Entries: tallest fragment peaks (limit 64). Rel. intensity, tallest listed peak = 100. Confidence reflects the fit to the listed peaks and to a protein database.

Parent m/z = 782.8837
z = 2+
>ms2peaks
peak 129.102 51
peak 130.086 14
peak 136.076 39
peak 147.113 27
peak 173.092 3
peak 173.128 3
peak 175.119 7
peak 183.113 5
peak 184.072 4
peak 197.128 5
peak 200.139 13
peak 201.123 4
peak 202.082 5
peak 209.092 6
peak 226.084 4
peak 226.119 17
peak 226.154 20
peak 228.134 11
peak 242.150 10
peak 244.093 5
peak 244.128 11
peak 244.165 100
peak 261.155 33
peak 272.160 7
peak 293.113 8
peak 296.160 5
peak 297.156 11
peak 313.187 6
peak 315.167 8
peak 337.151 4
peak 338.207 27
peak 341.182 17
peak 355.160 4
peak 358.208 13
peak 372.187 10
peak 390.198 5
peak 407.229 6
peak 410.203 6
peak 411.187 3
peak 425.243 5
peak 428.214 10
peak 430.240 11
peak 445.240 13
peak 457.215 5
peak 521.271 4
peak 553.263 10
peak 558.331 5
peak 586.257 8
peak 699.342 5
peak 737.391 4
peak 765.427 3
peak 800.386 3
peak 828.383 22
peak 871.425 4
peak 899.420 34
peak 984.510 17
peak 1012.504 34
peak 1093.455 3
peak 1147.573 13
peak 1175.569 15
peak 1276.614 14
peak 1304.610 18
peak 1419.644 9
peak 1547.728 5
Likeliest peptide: ANRDEIEALYENK (confidence 0.99)
Calculated mass: 1563.7529 Da | Precursor mass error: -0.0 ppm | Bond coverage: 9 of 12 | Order not shown by the fragments: A1-D4
Peaks accounted for:
129.10 y1-H2O
130.09 y1-NH3
136.08 imm. Y
147.11 y1
244.13 y2-NH3
261.16 y2
372.19 y3-H2O
390.20 y3
457.22 b4
553.26 y4
586.26 b5
699.34 b6
800.39 a7
828.38 b7
871.43 a8
899.42 b8
984.51 a9
1012.50 b9
1147.57 a10
1175.57 b10
1276.61 a11
1304.61 b11

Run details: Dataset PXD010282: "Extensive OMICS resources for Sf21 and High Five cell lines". Organisms in this study: Spodoptera frugiperda and Trichoplusia ni. Sample details: strain: Sf21; material: cells; extract: tryptic peptides, high pH reversed-phase prefractionated; method: MaxQuant Andromeda peak list, HCD FTMS. Proteins were digested with trypsin. Where isotope peaks gave a fragment's charge, it was converted to its singly charged m/z.